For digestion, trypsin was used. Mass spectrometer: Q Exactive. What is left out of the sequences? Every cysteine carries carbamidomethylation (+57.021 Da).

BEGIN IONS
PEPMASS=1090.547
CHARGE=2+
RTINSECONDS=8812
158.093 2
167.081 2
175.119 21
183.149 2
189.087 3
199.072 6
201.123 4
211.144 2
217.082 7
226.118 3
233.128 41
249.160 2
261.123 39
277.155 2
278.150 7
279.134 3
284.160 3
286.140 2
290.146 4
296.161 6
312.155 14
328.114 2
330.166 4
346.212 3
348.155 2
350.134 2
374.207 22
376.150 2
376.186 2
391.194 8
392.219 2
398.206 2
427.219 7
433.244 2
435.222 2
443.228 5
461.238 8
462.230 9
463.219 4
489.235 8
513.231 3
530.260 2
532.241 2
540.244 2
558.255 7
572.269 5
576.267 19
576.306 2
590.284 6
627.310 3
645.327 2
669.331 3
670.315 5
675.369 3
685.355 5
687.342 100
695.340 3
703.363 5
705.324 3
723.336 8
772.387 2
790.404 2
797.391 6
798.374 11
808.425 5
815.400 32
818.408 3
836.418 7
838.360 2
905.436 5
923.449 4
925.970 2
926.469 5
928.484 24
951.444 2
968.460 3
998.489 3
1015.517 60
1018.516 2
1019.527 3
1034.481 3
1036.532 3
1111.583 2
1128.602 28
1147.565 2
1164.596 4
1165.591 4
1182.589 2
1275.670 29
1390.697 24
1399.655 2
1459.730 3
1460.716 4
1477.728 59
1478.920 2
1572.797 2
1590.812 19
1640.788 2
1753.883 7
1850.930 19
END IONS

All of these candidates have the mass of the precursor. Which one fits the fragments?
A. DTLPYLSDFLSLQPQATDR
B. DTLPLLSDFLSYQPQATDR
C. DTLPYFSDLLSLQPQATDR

A (DTLPYLSDFLSLQPQATDR).

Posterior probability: 99%
Fragment assignments:
  158.093 y(1)-NH3
  175.119 y(1)
  183.149 internal LP-CO
  189.087 a(2)
  199.072 b(2)-H2O
  201.123 internal LS
  211.144 internal LP
  217.082 b(2)
  226.118 internal QP
  233.128 internal PY-CO
  249.160 internal YL-CO
  261.123 internal PY
  277.155 internal YL
  290.146 y(2)
  312.155 b(3)-H2O
  330.166 b(3)
  350.134 internal SDF
  374.207 internal LPY
  376.186 internal DFL
  391.194 y(3)
  398.206 internal PQAT
  427.219 b(4)
  461.238 internal PYLS
  462.230 y(4)
  463.219 internal LSDF
  513.231 internal PQATD
  572.269 b(5)-H2O
  576.267 internal PYLSD
  590.284 b(5)
  669.331 y(6)-H2O
  670.315 y(6)-NH3
  675.369 a(6)
  685.355 b(6)-H2O
  687.342 y(6)
  703.363 b(6)
  723.336 internal PYLSDF
  772.387 b(7)-H2O
  790.404 b(7)
  797.391 y(7)-H2O
  798.374 y(7)-NH3
  815.400 y(7)
  925.970 y(16)²⁺
  928.484 y(8)
  998.489 y(9)-NH3
  1015.517 y(9)
  1034.481 b(9)-H2O
  1111.583 y(10)-NH3
  1128.602 y(10)
  1147.565 b(10)-H2O
  1275.670 y(11)
  1390.697 y(12)
  1459.730 y(13)-H2O
  1477.728 y(13)
  1572.797 b(14)-H2O
  1590.812 b(14)
  1753.883 y(15)
  1850.930 y(16)